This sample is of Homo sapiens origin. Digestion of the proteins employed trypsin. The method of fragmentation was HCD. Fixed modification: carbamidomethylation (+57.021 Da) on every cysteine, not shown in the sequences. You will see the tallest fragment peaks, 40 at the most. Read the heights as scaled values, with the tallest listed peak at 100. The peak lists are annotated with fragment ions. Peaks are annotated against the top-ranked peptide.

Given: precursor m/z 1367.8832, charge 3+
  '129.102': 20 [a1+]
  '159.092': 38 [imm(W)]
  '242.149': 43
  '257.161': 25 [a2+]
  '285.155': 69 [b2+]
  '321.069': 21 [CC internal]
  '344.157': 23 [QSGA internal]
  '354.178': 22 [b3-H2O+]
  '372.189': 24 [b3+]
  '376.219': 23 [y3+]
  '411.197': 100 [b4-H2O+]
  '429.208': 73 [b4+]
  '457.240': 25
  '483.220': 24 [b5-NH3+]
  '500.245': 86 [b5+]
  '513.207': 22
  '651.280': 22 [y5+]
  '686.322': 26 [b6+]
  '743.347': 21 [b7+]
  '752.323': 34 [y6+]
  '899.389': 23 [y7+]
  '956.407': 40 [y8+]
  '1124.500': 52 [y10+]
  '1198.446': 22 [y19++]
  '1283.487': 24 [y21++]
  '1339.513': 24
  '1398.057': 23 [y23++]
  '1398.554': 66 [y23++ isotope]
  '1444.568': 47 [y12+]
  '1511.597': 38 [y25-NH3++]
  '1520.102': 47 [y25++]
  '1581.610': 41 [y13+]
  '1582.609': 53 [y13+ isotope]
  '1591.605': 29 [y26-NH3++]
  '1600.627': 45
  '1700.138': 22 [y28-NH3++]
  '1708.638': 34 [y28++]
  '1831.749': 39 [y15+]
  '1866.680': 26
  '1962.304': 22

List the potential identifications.
  (+43.01)-LQSGAWGCCPFTQAVCCEDHIHCCPAGFTCDTQK	very high